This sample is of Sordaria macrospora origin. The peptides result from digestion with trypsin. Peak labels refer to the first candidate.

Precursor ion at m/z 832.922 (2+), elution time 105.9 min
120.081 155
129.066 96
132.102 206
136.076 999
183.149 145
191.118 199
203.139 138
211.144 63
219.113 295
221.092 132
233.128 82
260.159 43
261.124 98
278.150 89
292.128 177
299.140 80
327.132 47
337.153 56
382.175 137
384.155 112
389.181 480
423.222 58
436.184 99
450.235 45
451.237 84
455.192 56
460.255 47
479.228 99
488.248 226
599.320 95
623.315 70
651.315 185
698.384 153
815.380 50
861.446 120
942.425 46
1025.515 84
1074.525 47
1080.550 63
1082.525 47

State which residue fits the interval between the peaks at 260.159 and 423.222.
Difference 163.063, in line with tyrosine (Y) (residue mass 163.063).

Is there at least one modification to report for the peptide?
Modifications to report: none.

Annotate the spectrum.
| m/z | ion |
|---|---|
| 136.076 | Imm-Y |
| 389.181 | PYQ internal |
| 219.113 | b2 |
| 488.248 | PYQV internal |
| 132.102 | y1 |
| 191.118 | a2 |
| 651.315 | PYQVY internal |
| 292.128 | YQ internal |
| 120.081 | Imm-F |
| 698.384 | PLPYQV internal |
| 183.149 | PL-CO internal |
| 203.139 | y2 |
| 382.175 | b3 |
| 221.092 | YG internal |
| 384.155 | YYG internal |
| 479.228 | b4 |
| 261.124 | YP internal |
| 129.066 | GA internal |
| 599.320 | PLPYQ internal |
| 233.128 | YP-CO internal |
| 299.140 | YY-CO internal |
| 211.144 | PL internal |
| 423.222 | y4 |
| 455.192 | YYGA internal |
| 327.132 | YY internal |
| 260.159 | y3 |

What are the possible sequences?
AFYPLPYQVYYGAL (99%)

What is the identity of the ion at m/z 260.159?
Peak m/z 260.159 -> y3: the last 3 residues (GAL), charge 1+.

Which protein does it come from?
Presequence protease, mitochondrial (SMACR_03968, A0A8S9A362), residues 821 to 834.

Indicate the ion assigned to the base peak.
It is Imm-Y at m/z 136.076: the immonium ion of tyrosine.

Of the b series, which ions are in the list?
b2, b3 and b4.